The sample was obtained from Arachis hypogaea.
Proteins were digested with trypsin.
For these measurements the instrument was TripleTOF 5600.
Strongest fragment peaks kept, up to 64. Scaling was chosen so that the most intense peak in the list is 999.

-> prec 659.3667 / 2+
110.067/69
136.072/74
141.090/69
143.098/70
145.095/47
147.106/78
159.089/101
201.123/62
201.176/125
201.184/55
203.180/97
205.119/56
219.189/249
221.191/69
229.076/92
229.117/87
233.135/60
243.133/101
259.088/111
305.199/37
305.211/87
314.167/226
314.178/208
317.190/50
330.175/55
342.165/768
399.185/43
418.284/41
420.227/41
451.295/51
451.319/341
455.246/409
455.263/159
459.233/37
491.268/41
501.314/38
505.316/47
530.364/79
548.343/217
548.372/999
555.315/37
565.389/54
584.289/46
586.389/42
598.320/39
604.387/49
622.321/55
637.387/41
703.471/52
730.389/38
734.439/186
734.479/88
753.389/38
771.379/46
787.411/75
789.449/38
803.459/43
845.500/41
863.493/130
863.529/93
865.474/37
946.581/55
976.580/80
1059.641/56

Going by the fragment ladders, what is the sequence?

A precursor at m/z 659.3667 with charge 2+ means a neutral mass of 1316.719 Da.

Starting from water plus a proton (19.018), the y series reads from the C-terminus:
y1 451.319: +432.301 = K(+304.21)
y2 548.372: +97.053 = P
y3 734.439: +186.067 = W
y4 863.493: +129.054 = E
y5 976.580: +113.087 = L/I
MH+ exceeds the last y ion by 341.15, corresponding to residues not identified by this step

b series read N-terminus first; origin at a proton (1.007):
b? 342.165: +341.158 = residues not identified by this step
b? 455.246: +113.081 = L/I
b? 584.289: +129.043 = E
Taking water and the last b ion from MH+ leaves 715.43 = residues not identified by this step

Together the steps give [341.158]LEWPK(itraq8), with each open stretch written as its mass. I and L are not distinguished.

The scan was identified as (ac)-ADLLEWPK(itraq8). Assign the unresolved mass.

341.158 = (ac)-ADL (calculated 341.159)
Calculated mass 1316.728 Da; observed 1316.719 Da.

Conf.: very strong, 99%
Labelled peaks:
y2: 548.37
b3: 342.17
b4: 455.25
y1: 451.32
a3: 314.17
y3: 734.44
y4: 863.49
W immonium: 159.09
internal LE: 243.13
tag ion: 305.21
internal DL: 229.12
y5: 976.58
y2-18: 530.36
internal DL-28: 201.12
b5: 584.29